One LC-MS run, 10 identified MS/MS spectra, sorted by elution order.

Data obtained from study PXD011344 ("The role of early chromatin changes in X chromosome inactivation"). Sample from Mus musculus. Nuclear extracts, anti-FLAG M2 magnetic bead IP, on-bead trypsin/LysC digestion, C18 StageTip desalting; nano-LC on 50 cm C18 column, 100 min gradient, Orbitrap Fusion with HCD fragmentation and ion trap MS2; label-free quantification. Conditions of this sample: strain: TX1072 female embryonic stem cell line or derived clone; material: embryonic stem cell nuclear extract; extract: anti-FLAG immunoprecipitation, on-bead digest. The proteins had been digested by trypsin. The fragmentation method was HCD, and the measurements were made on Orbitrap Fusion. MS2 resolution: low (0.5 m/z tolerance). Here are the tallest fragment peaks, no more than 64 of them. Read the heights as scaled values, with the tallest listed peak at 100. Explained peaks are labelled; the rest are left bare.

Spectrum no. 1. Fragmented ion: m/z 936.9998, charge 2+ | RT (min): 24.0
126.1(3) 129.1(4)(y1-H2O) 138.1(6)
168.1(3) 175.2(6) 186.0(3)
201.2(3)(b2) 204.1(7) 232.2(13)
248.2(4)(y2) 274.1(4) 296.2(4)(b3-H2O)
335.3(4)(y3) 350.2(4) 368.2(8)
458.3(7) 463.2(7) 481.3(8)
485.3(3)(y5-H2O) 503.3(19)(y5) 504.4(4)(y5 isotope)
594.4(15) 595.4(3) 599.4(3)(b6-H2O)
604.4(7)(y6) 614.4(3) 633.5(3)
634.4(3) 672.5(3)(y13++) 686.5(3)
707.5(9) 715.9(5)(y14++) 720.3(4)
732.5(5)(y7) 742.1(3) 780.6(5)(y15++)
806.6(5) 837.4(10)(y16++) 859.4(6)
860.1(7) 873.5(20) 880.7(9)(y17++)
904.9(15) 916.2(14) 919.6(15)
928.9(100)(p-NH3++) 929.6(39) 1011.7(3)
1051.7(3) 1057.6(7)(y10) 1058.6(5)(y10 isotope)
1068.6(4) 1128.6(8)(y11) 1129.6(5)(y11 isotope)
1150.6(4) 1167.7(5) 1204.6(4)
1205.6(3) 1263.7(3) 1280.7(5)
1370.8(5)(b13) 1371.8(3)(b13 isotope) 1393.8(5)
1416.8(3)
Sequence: ISLESSQAEPVKTPASTK
Assignment confidence: near certain

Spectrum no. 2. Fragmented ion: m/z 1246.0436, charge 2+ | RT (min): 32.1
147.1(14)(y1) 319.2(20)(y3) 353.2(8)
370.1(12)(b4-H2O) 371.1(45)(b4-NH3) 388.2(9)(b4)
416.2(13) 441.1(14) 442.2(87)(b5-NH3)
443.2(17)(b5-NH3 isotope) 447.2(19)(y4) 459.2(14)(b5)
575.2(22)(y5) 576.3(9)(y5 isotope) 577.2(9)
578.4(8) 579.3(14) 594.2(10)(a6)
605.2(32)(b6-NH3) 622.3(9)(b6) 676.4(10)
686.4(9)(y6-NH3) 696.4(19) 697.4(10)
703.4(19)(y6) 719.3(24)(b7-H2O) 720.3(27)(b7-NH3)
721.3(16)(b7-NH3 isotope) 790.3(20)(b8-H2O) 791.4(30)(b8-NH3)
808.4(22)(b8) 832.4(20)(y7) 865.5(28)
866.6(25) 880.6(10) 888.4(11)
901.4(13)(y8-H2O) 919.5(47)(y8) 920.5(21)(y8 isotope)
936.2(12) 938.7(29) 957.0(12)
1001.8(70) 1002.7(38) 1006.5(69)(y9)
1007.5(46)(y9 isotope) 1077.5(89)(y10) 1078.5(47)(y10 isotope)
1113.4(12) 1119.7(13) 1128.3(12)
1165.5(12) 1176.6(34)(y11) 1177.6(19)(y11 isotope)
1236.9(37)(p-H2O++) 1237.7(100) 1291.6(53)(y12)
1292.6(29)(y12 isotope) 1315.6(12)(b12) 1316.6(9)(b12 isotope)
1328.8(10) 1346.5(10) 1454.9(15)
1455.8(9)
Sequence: QGSDAYDAQTYDVASSEQQQTAK
Assignment confidence: near certain

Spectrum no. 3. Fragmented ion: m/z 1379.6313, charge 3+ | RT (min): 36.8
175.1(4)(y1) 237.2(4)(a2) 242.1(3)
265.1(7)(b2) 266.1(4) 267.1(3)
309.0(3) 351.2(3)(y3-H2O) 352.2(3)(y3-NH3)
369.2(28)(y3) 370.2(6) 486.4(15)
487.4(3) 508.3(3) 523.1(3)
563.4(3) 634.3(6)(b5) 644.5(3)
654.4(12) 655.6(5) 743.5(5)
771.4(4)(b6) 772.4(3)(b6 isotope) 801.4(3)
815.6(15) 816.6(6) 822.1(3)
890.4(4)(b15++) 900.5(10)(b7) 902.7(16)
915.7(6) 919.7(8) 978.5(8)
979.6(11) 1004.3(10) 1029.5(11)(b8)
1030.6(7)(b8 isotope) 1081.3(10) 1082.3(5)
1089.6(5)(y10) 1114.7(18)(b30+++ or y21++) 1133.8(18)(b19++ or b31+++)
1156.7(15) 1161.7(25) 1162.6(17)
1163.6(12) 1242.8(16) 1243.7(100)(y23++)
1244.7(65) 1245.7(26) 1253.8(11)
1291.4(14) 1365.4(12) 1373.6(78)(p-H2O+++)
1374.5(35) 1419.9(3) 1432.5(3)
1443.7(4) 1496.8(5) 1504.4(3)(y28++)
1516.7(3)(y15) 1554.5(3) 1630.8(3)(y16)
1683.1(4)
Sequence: TYLQQHEETPASHEKEGYHQLNAGIEGCCSGIQEPPR
Assignment confidence: very likely

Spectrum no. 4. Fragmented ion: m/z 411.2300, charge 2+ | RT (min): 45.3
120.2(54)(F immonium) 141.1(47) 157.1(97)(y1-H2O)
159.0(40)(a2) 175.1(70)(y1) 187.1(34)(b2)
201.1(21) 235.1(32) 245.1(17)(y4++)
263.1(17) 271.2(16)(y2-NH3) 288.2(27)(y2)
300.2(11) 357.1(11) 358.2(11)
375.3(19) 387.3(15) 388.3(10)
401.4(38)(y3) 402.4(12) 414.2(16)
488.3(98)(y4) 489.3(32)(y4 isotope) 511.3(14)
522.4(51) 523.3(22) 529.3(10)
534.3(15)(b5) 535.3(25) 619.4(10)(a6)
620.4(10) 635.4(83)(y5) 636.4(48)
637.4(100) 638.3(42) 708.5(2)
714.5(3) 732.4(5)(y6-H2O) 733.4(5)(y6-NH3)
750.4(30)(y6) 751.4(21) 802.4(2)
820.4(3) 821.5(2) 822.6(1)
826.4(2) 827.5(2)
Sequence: ADFSLLR
Assignment confidence: near certain

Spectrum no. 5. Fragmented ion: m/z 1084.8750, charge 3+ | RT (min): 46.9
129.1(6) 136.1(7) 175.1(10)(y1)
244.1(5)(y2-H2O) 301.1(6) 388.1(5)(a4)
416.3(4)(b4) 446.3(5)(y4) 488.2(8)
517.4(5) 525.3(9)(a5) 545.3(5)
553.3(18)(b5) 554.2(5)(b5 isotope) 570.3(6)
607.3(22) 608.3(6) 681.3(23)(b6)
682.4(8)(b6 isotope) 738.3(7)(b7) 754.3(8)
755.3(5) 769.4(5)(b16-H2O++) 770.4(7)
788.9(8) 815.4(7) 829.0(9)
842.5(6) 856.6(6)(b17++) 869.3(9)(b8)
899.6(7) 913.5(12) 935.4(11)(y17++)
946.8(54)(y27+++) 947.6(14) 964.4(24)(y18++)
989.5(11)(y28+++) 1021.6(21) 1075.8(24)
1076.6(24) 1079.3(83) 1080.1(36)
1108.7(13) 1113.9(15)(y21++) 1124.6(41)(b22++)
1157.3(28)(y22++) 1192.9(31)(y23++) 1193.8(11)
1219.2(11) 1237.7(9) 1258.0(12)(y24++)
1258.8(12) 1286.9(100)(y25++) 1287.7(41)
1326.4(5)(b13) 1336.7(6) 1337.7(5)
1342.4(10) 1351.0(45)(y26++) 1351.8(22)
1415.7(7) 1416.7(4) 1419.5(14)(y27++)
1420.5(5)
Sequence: SAQEHQGMASGLEGTARPNILVSQTNELASR
Assignment confidence: very likely

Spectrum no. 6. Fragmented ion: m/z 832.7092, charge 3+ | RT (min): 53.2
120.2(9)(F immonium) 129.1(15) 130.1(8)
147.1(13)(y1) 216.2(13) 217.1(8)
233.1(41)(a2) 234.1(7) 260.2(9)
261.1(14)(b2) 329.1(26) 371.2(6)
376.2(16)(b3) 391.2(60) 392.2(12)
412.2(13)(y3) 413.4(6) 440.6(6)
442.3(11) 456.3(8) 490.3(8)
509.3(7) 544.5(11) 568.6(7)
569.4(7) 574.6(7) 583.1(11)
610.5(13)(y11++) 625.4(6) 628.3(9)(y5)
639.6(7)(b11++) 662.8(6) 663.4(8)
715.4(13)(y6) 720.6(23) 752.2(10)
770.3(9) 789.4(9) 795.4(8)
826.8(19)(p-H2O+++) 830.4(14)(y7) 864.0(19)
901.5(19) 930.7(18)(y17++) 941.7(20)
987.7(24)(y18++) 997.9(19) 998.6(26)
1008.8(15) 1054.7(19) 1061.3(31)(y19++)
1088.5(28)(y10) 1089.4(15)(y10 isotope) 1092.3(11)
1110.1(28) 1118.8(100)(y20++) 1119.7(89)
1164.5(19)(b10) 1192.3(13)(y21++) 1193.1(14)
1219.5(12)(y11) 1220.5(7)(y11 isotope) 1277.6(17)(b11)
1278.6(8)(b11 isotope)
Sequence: LFDFNNARDALMGNSDSSEHQK
Assignment confidence: near certain

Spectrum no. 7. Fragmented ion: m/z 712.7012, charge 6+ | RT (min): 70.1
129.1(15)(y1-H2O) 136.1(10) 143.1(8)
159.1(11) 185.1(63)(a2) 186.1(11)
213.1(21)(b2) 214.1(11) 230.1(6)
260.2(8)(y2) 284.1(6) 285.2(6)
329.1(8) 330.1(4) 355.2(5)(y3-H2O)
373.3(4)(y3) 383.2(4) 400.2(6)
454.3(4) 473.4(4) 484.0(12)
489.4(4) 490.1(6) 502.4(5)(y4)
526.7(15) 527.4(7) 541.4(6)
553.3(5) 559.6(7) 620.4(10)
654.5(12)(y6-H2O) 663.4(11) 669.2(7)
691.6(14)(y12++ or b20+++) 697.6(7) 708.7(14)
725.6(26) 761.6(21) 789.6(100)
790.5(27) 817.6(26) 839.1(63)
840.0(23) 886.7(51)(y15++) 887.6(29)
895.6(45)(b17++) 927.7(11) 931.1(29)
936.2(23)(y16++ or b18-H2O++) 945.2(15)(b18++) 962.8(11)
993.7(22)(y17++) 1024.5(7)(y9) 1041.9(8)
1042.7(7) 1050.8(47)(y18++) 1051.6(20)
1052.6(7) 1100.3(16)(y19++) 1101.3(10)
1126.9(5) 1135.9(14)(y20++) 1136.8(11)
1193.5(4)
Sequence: VIPDSDAHRAGLQEGDQVLAVNDVDFQDIEHSKAVEILK
Assignment confidence: near certain

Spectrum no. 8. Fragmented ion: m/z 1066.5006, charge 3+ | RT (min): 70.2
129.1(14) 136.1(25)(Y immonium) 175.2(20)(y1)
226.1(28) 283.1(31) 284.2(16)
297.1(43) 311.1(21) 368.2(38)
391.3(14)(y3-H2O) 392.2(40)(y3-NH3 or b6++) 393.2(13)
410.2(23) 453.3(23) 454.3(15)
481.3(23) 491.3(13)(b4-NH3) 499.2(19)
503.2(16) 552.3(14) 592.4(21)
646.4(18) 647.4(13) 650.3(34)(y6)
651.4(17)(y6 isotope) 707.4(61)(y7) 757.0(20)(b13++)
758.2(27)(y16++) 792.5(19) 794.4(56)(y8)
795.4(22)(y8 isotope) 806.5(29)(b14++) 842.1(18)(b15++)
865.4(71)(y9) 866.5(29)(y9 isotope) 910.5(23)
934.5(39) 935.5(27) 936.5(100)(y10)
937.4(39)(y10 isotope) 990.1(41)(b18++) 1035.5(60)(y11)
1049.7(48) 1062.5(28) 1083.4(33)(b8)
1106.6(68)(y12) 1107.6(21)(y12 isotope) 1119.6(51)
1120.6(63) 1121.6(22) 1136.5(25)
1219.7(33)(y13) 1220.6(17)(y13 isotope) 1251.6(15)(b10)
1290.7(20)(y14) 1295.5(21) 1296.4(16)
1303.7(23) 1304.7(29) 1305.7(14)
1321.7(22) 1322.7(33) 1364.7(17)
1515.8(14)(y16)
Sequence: FCQEFQHYPAM[+15.9949]GGVAPQALAVAASGPGSSFR
Assignment confidence: near certain

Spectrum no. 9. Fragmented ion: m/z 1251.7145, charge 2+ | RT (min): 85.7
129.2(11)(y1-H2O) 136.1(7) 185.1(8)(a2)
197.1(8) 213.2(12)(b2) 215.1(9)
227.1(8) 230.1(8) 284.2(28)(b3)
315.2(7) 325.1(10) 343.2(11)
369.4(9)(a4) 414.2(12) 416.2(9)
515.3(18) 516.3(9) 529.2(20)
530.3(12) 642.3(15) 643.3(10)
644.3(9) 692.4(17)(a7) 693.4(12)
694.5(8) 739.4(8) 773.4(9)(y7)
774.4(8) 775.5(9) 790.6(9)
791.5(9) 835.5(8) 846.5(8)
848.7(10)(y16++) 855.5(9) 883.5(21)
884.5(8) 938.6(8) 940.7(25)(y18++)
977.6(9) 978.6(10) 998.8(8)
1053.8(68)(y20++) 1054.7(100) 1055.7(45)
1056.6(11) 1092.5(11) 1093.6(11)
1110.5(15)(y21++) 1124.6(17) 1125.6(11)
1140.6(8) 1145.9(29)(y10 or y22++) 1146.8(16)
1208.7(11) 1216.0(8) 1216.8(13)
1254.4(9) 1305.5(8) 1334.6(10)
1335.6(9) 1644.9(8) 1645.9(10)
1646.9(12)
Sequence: VLALPEPSPAAPTLRSELELTLGK
Assignment confidence: very likely

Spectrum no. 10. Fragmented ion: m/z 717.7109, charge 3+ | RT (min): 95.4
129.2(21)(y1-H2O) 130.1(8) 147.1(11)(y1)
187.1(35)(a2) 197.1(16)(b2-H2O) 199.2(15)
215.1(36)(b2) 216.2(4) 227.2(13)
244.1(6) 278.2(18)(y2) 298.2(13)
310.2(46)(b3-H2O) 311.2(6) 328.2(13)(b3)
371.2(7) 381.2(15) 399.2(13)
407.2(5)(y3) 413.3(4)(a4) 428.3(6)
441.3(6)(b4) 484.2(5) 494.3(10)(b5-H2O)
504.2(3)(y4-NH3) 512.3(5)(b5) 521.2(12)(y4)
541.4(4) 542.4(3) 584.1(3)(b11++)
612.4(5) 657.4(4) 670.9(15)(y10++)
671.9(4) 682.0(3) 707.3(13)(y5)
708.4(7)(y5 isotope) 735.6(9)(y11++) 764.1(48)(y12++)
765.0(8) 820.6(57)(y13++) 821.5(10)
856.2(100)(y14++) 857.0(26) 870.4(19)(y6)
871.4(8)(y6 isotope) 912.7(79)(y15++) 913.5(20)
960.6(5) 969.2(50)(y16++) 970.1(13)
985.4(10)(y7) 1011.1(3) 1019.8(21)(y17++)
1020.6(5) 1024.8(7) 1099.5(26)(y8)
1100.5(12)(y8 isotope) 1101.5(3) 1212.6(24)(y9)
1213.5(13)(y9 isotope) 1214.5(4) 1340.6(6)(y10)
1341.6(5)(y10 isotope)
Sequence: LTILALGEKLNDYWNEMK
Assignment confidence: near certain